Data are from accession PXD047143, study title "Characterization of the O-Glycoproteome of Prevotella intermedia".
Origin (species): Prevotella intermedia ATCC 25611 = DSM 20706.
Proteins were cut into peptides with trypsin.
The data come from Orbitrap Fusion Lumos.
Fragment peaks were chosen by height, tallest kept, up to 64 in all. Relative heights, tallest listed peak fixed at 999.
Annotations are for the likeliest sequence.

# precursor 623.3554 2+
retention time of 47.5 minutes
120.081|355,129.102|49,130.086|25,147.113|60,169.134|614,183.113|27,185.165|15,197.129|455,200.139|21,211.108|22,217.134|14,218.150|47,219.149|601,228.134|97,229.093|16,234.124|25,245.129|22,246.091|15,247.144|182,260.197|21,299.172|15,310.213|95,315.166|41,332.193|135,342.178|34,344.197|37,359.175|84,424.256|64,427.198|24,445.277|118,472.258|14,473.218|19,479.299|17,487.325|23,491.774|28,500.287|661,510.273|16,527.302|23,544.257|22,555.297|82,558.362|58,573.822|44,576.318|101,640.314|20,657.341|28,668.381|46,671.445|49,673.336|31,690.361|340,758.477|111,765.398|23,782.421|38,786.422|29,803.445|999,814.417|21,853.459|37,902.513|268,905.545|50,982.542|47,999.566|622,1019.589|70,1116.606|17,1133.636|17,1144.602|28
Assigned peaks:
147.113 → y1
218.150 → y2
332.193 → y3
445.277 → y4
576.318 → y5
690.361 → y6
803.445 → y7
902.513 → y8
999.566 → y9
500.287 → y9^2+
573.822 → y10^2+
247.144 → b2
344.197 → b3
129.102 → y1-18
130.086 → y1-17
200.139 → y2-18
315.166 → y3-17
673.336 → y6-17
786.422 → y7-17
982.542 → y9-17
491.774 → y9-17^2+
219.149 → a2
169.134 → internal PV-28
197.129 → internal PV
217.134 → internal FP-28
245.129 → internal FP
246.091 → internal NM
299.172 → internal LNA
310.213 → internal PVL
359.175 → internal LNM
424.256 → internal PVLN
472.258 → internal LNML
473.218 → internal NMLN
555.297 → internal PVLNM
668.381 → internal PVLNML
120.081 → imm. F
Suggested sequence: VFPVLNMLNAK, confident
Chemical formula: C58H96N14O14S; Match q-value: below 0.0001; Observed mass: 1244.696 Da
Probably co-isolated: LNNFSIANLLK [z=2] - b2 228.134, y2 260.197, b3 342.178, y4 487.325, y5 558.362, y6 671.445, y7 758.477, y8 905.545, y9 1019.589, y10 1133.636